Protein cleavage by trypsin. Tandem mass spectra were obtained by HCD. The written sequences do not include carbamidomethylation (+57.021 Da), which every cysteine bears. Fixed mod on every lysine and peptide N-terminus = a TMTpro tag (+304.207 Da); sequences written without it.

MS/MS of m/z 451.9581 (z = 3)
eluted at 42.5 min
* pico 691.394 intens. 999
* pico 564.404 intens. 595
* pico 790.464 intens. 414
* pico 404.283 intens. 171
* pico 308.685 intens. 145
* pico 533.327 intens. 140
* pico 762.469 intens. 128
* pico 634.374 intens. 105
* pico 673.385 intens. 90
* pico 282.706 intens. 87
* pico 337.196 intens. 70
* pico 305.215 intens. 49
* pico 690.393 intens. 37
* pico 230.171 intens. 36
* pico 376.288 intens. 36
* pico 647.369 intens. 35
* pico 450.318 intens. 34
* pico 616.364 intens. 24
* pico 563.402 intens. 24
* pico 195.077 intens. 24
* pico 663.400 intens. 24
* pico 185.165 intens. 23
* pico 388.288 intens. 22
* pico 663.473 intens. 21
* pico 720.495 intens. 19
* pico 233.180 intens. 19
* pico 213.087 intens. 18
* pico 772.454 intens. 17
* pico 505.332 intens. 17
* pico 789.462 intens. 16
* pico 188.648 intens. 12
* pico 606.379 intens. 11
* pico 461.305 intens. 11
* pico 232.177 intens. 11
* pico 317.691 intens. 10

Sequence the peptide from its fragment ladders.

The precursor ion at m/z 451.9581 carries charge 3+, so its neutral mass is 1352.852 Da.

Here is the y series, read from the C-terminus and starting from water plus a proton (19.018):
y2 564.404: +545.386 = a mass that would fit K(+304.21) + L/I
y3 663.473: +99.069 = V
y4 720.495: +57.022 = G
Mass difference, last y ion to MH+: 633.36 = a gap of unknown composition

b ions, from the N-terminus, starting at a proton (1.007):
b1 404.283: +403.276 = V with the terminal +304.21
b2 533.327: +129.044 = E
b3 634.374: +101.047 = T
b4 691.394: +57.020 = G
b5 790.464: +99.070 = V
Difference between MH+ less water and the last b ion: 545.39 = a mass that would fit K(+304.21) + L/I

These steps get as far as VETGV<545.386>, leaving the gaps open.

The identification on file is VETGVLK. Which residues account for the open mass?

545.386 Da is LK[TMTpro], whose residues add up to 545.386.
Total: 1352.852 Da calculated, 1352.852 Da from the precursor.

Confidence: firm
Labelled peaks:
| m/z | ion |
|---|---|
| 282.706 | y2(2+) |
| 305.215 | cleaved tag |
| 376.288 | a1 |
| 404.283 | b1 |
| 505.332 | a2 |
| 533.327 | b2 |
| 564.404 | y2 |
| 606.379 | a3 |
| 616.364 | b3-H2O |
| 634.374 | b3 |
| 663.400 | a4 |
| 663.473 | y3 |
| 673.385 | b4-H2O |
| 691.394 | b4 |
| 720.495 | y4 |
| 762.469 | a5 |
| 772.454 | b5-H2O |
| 790.464 | b5 |